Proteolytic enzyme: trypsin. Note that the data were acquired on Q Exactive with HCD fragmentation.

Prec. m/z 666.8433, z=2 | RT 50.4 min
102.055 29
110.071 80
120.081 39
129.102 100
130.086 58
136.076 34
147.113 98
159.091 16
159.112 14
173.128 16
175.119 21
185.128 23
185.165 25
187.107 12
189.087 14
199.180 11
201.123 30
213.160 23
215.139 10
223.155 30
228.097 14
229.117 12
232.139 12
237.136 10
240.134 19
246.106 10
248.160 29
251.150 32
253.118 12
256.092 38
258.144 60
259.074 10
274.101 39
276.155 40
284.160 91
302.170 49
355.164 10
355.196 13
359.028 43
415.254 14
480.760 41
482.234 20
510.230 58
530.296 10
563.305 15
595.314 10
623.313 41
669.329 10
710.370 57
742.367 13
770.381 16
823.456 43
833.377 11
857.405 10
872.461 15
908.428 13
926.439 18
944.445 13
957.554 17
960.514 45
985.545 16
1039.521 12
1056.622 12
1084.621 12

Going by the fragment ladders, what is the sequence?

The precursor at m/z 666.8433, charge 2+, has a neutral mass of 1331.672 Da.

In the y series, reading runs from the C-terminus and begins at water plus a proton (19.018):
y1 147.113: +128.095 = K
y2 276.155: +129.042 = E
y? 563.305: +287.150 = a gap, perhaps M + R
y? 710.370: +147.065 = F
y? 823.456: +113.086 = L/I
y? 960.514: +137.058 = H
Remainder from the last y ion to MH+: 372.17 = a gap consistent with W + W

The b series goes from the N-terminus, and its starting value is a proton (1.007):
b? 274.101: +273.094 = a gap, perhaps S + W
b? 510.230: +236.129 = a gap, perhaps H + V
b? 623.313: +113.083 = L/I
b? 770.381: +147.068 = F
b? 944.445: +174.064 = a gap, perhaps A + C, or S + S
Last b -> MH+ - H2O (whole peptide): 370.22 = an unassigned stretch

Joining the ladders at b 274.101 and y 960.514: 99.07 = V
Joining the ladders at b 944.445 and y 276.155: 113.09 = L/I

Combined: [273.094]VHLF[174.064]LEK. These steps give only the mass of each gap. Any L could be I.

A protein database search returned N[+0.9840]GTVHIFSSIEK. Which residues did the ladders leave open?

The gap of 273.094 is N[+0.9840]GT, calculated 273.096.
The gap of 174.064 is SS, calculated 174.064.
Its calculated mass is 1331.672 Da, and the precursor gives 1331.672.

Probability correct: 99%
Fragment annotation:
129.102 → y1-H2O
147.113 → y1
110.071 → Imm-H
258.144 → y2-H2O
510.230 → b5
130.086 → y1-NH3
710.370 → y6
960.514 → y8
823.456 → y7
623.313 → b6
480.760 → y8^2+
276.155 → y2
274.101 → b3
120.081 → Imm-F
256.092 → b3-H2O
251.150 → internal-HI
223.155 → internal-HI-CO
201.123 → internal-TV
102.055 → Imm-E
482.234 → a5
926.439 → b9-H2O
173.128 → internal-TV-CO
770.381 → b7
563.305 → y5
944.445 → b9
1039.521 → b10-H2O
595.314 → a6
355.164 → b4-H2O
246.106 → a3
237.136 → internal-VH
530.296 → y9^2+